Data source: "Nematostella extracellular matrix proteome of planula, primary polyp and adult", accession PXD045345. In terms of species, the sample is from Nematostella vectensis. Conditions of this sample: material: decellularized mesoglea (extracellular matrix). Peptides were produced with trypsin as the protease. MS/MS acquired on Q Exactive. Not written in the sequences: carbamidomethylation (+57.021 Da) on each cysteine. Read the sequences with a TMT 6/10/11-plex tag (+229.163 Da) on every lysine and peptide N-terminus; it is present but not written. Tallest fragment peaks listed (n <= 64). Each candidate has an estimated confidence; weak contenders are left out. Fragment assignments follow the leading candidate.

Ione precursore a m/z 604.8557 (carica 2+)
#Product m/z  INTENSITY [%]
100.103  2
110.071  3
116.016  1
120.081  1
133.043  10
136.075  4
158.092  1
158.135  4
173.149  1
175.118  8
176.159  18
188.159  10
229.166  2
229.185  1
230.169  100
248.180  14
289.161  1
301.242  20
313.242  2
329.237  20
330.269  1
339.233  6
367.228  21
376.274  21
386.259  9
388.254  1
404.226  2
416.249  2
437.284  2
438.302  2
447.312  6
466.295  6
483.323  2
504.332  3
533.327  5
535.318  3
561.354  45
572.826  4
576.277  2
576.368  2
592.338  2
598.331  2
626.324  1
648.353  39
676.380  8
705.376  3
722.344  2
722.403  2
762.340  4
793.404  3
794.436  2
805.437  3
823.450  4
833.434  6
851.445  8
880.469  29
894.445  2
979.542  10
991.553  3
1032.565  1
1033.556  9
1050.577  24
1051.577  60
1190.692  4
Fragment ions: [(376.274, "y_1"), (504.332, "y_2"), (561.354, "y_3"), (676.380, "y_4"), (823.450, "y_5"), (880.469, "y_6"), (329.237, "b_1"), (386.259, "b_2"), (533.327, "b_3"), (648.353, "b_4"), (705.376, "b_5"), (833.434, "b_6"), (805.437, "y_5-H2O"), (301.242, "a_1"), (120.081, "F immonium"), (230.169, "tag ion")]
Sequences that fit:
1. VGFDGQK, probability 99%
Modified residues: only the fixed ones; Elemental formula: C49[13C]8H91N11[15N]2O15; Calculated monoisotopic mass: 1207.6967 Da; Precursor error: +0.1 ppm; Bond coverage: 6 of 6; Species: Nematostella vectensis; Precursor neutral mass: 1207.697 Da